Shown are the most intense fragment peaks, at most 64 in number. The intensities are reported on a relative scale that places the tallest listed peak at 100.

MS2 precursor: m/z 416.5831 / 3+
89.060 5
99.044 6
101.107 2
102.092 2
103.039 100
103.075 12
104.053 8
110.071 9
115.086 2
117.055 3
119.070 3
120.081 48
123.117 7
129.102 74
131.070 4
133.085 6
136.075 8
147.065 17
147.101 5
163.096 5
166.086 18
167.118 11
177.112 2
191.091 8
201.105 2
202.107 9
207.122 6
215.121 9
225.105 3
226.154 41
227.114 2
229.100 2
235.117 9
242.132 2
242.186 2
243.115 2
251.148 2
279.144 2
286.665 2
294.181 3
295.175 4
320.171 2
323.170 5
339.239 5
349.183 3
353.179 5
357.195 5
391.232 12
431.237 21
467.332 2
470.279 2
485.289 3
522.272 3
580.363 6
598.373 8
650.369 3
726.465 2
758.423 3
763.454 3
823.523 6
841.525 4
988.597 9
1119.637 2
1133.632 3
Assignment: KMPKIKMPKF (confident, 99%)
Formula: C59H102N14O11S2
Theoretical neutral mass: 1246.7294 Da
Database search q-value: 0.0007
Protein: Neuroblast differentiation-associated protein AHNAK (AHNAK, Q09666)
Location: 997-1006
Measured neutral mass: 1246.727 Da
Residues the ladder does not order: none
Peak identities:
- 101.107: a1
- 104.053: Imm-M
- 120.081: Imm-F
- 166.086: y1
- 242.132: b2-H2O
- 243.115: b2-NH3
- 294.181: y2
- 339.239: internal PKI
- 357.195: b3
- 391.232: y3
- 467.332: internal PKIK
- 470.279: internal MPKI
- 485.289: b4
- 522.272: y4
- 580.363: b5-H2O
- 598.373: b5
- 650.369: y5
- 726.465: b6
- 763.454: y6
- 988.597: y8
- 1119.637: y9

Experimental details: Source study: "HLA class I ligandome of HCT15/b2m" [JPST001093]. Sample source (organism): Homo sapiens. HLA class I complexes immunoprecipitated from cells with W6/32 antibody; bound peptides eluted and analysed by LC-MS/MS on a Q Exactive. Peptides analyzed as is, no protease digest. The spectra were recorded on Q Exactive.